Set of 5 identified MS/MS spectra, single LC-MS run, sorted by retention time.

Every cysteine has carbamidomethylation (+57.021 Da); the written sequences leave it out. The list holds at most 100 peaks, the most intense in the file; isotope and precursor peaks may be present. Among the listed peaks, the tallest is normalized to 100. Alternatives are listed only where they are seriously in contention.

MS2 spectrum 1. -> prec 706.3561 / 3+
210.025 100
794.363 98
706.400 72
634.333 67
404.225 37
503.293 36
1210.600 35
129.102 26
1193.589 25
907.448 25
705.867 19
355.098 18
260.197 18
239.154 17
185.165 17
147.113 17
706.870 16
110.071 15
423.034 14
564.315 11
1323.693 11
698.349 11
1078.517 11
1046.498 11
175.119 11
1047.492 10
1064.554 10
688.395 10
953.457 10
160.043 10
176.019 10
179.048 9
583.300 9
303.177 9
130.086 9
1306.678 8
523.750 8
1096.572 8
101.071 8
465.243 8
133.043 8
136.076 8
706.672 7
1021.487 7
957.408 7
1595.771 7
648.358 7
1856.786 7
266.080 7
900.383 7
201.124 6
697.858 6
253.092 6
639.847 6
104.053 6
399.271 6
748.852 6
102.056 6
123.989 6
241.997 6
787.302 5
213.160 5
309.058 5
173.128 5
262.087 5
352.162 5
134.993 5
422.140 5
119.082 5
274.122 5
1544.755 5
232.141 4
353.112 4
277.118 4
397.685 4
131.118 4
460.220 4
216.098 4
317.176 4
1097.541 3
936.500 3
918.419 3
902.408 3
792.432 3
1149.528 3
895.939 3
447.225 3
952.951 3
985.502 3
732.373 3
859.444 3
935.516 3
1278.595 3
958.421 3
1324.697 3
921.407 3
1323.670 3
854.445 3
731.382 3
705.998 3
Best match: IVDHVKFEAGNLCMVTAGR (confidence 0.99)
Bonds covered: 14 of 18
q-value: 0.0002
Organism: Acanthamoeba castellanii
Observed mass: 2116.046 Da
Peak identities:
794.36  y_7
634.33  y_6
404.23  y_4
503.29  y_5
1210.60  b_11
1193.59  b_11-NH3
907.45  y_8
185.17  a_2
110.07  immonium H
564.32  b_5
1323.69  b_12
1078.52  y_10
175.12  y_1
303.18  y_3
1306.68  b_12-NH3
1096.57  b_10
465.24  b_4
133.04  immonium C(cam)
1021.49  y_9
201.12  VT internal
253.09  DH internal
104.05  immonium M
102.06  immonium E
213.16  b_2
173.13  VT-CO internal
352.16  VDH internal
274.12  LC internal
232.14  y_2
277.12  FE internal
397.69  y_7(2+)
952.95  y_17(2+)
1278.60  y_12
1324.70  b_12+i

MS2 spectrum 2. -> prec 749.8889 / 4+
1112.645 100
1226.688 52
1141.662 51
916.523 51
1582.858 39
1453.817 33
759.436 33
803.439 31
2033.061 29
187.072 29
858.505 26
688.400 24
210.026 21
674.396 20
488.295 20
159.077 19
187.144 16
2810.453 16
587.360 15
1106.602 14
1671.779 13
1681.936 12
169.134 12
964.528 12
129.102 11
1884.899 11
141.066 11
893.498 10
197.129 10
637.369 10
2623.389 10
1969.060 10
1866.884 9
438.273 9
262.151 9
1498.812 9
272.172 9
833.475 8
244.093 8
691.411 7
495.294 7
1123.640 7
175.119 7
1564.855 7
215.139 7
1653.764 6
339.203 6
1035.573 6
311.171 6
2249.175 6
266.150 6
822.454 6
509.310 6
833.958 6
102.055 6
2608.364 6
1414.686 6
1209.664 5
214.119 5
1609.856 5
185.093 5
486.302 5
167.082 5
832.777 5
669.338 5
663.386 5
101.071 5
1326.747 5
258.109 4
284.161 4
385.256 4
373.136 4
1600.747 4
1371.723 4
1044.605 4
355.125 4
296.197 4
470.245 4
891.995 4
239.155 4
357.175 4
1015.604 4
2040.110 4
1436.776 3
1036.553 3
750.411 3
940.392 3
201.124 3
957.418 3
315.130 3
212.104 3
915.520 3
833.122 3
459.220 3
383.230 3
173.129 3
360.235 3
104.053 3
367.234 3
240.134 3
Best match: GEGEQTQNLKETVEGAVNPVLESVGAGKR (confidence 0.99)
Bonds covered: 20 of 28
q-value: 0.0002
Organism: Acanthamoeba castellanii
Observed mass: 2995.526 Da
Peak identities:
1112.65  y_11
1226.69  y_12
916.52  y_9
1582.86  y_16
1453.82  y_15
803.44  y_8
187.07  b_2
674.40  y_7
488.30  y_5
159.08  a_2
2810.45  y_27
587.36  y_6
1671.78  b_16
1681.94  y_17
169.13  PV-CO internal
1884.90  b_18
197.13  PV internal
1866.88  b_18-H2O
244.09  b_3
175.12  y_1
1564.86  y_16-H2O
1653.76  b_16-H2O
339.20  y_10(3+)
311.17  VNP internal
102.06  immonium E
1414.69  b_13
1209.66  y_12-NH3
214.12  VN internal
663.39  y_13(2+)
101.07  immonium Q
258.11  EQ internal
373.14  b_4
1600.75  b_15
355.13  b_4-H2O
892.00  y_18(2+)
357.18  VEGA internal
2040.11  y_20
1436.78  y_15-NH3
940.39  b_9-NH3
201.12  TV internal
315.13  GEQ internal
212.10  NP internal
173.13  TV-CO internal
360.24  y_3

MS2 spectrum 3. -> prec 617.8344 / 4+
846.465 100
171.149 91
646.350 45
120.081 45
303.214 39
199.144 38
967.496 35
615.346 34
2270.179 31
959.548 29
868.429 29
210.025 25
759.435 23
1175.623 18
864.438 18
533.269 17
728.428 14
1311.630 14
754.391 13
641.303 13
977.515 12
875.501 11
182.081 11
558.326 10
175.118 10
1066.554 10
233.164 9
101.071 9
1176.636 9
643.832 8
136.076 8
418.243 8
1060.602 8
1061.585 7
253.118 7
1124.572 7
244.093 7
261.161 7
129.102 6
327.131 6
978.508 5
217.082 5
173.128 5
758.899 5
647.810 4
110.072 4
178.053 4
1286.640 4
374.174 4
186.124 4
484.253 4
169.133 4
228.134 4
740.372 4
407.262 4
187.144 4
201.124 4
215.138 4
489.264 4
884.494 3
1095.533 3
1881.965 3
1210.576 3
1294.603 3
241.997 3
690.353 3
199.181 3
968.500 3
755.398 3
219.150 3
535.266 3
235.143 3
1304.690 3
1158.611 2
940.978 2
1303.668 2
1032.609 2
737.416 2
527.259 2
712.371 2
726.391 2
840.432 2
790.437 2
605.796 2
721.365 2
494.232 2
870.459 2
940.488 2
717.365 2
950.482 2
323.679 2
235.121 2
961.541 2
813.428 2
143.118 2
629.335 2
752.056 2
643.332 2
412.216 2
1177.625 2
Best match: VVFLEHNINVQDTLSILDDKR (confidence 0.99)
Bonds covered: 14 of 20
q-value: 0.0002
Organism: Acanthamoeba castellanii
Observed mass: 2467.308 Da
Peak identities:
846.47  y_7
171.15  a_2
646.35  y_5
120.08  immonium F
303.21  y_2
199.14  b_2
2270.18  y_19
959.55  y_8
759.44  y_6
1175.62  y_10
533.27  y_4
175.12  y_1
1066.55  b_9
233.16  FL-CO internal
101.07  immonium Q
1176.64  y_10+i
643.83  y_11-NH3(2+)
418.24  y_3
1060.60  y_9
244.09  QD internal
261.16  FL internal
217.08  DT internal
173.13  LS-CO internal
758.90  y_13(2+)
110.07  immonium H
228.13  NI internal
187.14  TL-CO internal
201.12  LS internal
215.14  TL internal
1158.61  y_10-NH3
1303.67  y_11
527.26  FLEH internal
494.23  LEHN internal
323.68  y_5(2+)
643.33  y_11-H2O(2+)

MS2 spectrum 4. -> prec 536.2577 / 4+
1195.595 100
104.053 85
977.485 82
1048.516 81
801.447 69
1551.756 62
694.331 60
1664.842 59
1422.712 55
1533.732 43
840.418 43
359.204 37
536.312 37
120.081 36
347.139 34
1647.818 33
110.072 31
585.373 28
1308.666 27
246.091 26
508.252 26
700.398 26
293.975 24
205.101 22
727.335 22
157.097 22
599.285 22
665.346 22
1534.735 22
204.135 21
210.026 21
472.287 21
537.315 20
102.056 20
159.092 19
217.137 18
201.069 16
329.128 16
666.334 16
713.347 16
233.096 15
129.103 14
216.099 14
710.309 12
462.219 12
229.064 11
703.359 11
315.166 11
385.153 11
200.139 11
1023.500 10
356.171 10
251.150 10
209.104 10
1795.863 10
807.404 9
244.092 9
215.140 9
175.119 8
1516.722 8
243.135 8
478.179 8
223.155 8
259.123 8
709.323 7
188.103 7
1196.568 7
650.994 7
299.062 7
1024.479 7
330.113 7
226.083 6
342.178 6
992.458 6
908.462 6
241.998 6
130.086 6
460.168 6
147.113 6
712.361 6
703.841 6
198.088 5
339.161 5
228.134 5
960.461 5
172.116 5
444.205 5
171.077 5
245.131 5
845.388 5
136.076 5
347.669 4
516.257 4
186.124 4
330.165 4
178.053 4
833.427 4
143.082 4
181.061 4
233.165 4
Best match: MNTMIENLFAHIQHEEGK (confidence 0.99)
Bonds covered: 15 of 17
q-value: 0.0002
Organism: Acanthamoeba castellanii
Observed mass: 2141.002 Da
Peak identities:
1195.60  y_10
104.05  immonium M
977.49  y_8
1048.52  y_9
1551.76  y_13
1664.84  y_14
1422.71  y_12
1533.73  y_13-H2O
840.42  y_7
120.08  immonium F
347.14  b_3
1647.82  y_14-NH3
110.07  immonium H
1308.67  y_11
246.09  b_2
205.10  TM-CO internal
727.34  y_6
599.29  y_5
1534.74  y_13-H2O+i
204.14  y_2
102.06  immonium E
217.14  MI-CO internal
329.13  b_3-H2O
233.10  TM internal
129.10  y_1-H2O
216.10  NT internal
710.31  y_6-NH3
462.22  y_4
229.06  b_2-NH3
315.17  y_3-H2O
200.14  NL-CO internal
356.17  FAH internal
209.10  AH internal
1795.86  y_15
244.09  EN internal
215.14  IE-CO internal
243.14  IE internal
478.18  b_4
709.32  y_6-H2O
188.10  NT-CO internal
330.11  b_3-NH3
226.08  EN-H2O internal
130.09  y_1-NH3
460.17  b_4-H2O
147.11  y_1
198.09  NT-H2O internal
228.13  NL internal
960.46  y_8-NH3
444.21  y_4-H2O
245.13  MI internal
516.26  y_9-NH3(2+)
186.12  y_2-H2O
Likely also present: HIEQWITDLLPSR [z=3] - y_1 175.12, b_2 251.15, y_3 359.20, y_4 472.29, b_4 508.25, y_5 585.37, b_5 694.33, y_6 700.40, y_7 801.45, b_7 908.46

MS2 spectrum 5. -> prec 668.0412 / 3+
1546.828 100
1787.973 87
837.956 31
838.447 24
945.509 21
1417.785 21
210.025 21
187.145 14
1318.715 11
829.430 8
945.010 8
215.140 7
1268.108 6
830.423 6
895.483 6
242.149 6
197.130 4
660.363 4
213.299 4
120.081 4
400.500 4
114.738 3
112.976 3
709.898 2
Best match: LTLQEVAQRFESILQAR (confidence 0.90)
Bonds covered: 6 of 16
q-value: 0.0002
Organism: Acanthamoeba castellanii
Observed mass: 2001.102 Da
Peak identities:
1546.83  y_13
1787.97  y_15
837.96  y_14(2+)
945.51  y_8-H2O
1417.79  y_12
187.15  a_2
1318.72  y_11
829.43  y_14-NH3(2+)
945.01  y_16(2+)
215.14  b_2
242.15  LQ internal
197.13  b_2-H2O
120.08  immonium F

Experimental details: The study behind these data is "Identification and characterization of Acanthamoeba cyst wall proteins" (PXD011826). Species of origin: Acanthamoeba castellanii str. Neff. Cysts bead-beaten, cyst walls purified on Percoll gradient and membrane filtration, reduced, alkylated, trypsin or chymotrypsin digestion; C18 nanoUPLC, 2-40% ACN gradient 40 or 90 min, Q Exactive or Q Exactive HF, data-dependent. The sample: strain: Neff; material: purified mature cyst walls. Peptides were generated by digestion with trypsin.